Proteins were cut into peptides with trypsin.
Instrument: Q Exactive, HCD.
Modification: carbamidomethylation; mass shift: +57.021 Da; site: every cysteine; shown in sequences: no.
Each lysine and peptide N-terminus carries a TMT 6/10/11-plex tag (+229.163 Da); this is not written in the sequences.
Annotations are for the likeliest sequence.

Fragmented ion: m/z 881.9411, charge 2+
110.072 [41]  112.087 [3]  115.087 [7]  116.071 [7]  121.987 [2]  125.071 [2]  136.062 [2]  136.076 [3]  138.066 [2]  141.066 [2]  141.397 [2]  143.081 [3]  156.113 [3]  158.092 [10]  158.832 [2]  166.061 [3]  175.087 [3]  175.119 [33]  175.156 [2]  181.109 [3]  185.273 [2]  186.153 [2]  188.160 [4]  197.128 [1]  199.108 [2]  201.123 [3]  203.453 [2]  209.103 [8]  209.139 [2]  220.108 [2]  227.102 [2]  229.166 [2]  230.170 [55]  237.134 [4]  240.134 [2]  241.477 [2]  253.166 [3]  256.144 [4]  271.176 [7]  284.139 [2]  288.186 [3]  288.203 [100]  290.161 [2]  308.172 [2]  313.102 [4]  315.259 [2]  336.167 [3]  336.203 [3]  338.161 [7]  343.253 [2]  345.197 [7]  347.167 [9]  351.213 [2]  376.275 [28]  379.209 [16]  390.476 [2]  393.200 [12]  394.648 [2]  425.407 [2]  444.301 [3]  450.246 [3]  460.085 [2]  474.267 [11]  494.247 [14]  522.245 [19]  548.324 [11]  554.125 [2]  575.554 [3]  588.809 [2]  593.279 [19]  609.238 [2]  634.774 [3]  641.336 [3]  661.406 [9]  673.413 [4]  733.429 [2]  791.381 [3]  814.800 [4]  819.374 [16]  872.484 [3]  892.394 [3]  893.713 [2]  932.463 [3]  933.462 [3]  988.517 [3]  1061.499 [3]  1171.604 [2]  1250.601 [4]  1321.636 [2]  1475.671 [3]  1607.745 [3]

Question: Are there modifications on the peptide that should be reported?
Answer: Yes. To be listed: dioxidation on M1.

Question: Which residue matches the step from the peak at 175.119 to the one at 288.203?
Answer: Subtraction gives 113.084, which matches the residue mass of leucine or isoleucine (L/I) (113.084).

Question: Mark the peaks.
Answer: 175.119 is y1, 288.203 is y2, 474.267 is y4, 393.200 is b1, 522.245 is b2, 593.279 is b3, 819.374 is b5, 932.463 is b6, 1061.499 is b7, 1475.671 is b11, 158.092 is y1-NH3, 271.176 is y2-NH3, 494.247 is a2, 791.381 is a5, 199.108 is internal PE-CO, 227.102 is internal PE, 112.087 is R-NH3 immonium, 230.170 is whole tag, 933.462 is b6 isotope

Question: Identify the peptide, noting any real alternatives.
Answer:
1) M[Dioxidation]EAPEIELDADLR 90%

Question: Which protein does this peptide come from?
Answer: Titin (Ttn, A2ASS6), residues 26891 to 26903.